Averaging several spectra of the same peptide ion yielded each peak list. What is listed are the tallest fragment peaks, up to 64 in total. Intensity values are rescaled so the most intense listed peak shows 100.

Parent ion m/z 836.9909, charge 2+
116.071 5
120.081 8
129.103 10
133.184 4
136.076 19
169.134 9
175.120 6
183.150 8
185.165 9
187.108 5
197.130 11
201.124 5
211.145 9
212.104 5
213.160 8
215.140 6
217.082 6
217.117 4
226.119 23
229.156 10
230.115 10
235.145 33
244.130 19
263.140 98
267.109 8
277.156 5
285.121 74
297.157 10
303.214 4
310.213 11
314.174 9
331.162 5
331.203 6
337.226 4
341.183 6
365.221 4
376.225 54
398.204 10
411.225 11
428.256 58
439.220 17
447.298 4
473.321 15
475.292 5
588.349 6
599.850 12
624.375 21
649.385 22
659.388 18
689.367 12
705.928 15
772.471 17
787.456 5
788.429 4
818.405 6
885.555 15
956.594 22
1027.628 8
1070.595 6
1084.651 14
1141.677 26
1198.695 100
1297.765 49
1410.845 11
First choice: VYIVGGGAALIADAVRK
Certainty: 99%
PTMs: none; Formula: C76H129N21O21; Matched intensity: 59%
Peaks accounted for:
116.071 5 n/a
120.081 8 n/a
129.103 10 y1-H2O+
133.184 4 n/a
136.076 19 Y immonium
169.134 9 n/a
175.120 6 n/a
183.150 8 n/a
185.165 9 internal IV-CO
187.108 5 n/a
197.130 11 n/a
201.124 5 n/a
211.145 9 n/a
212.104 5 n/a
213.160 8 internal IV
215.140 6 n/a
217.082 6 n/a
217.117 4 n/a
226.119 23 n/a
229.156 10 n/a
230.115 10 n/a
235.145 33 a2+
244.130 19 n/a
263.140 98 b2+
267.109 8 n/a
277.156 5 internal YI
285.121 74 n/a
297.157 10 n/a
303.214 4 y2+
310.213 11 n/a
314.174 9 n/a
331.162 5 n/a
331.203 6 n/a
337.226 4 n/a
341.183 6 n/a
365.221 4 n/a
376.225 54 b3+
398.204 10 n/a
411.225 11 n/a
428.256 58 n/a
439.220 17 n/a
447.298 4 a4+
473.321 15 y4+
475.292 5 b4+
588.349 6 y5+
599.850 12 y13++
624.375 21 n/a
649.385 22 y14++
659.388 18 y6+
689.367 12 n/a
705.928 15 y15++
772.471 17 y7+
787.456 5 y16++
788.429 4 b9+
818.405 6 n/a
885.555 15 y8+
956.594 22 y9+
1027.628 8 y10+
1070.595 6 n/a
1084.651 14 y11+
1141.677 26 y12+
1198.695 100 y13+
1297.765 49 y14+
1410.845 11 y15+

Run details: Taxonomy: Escherichia coli. The technique used to fragment the peptides was HCD.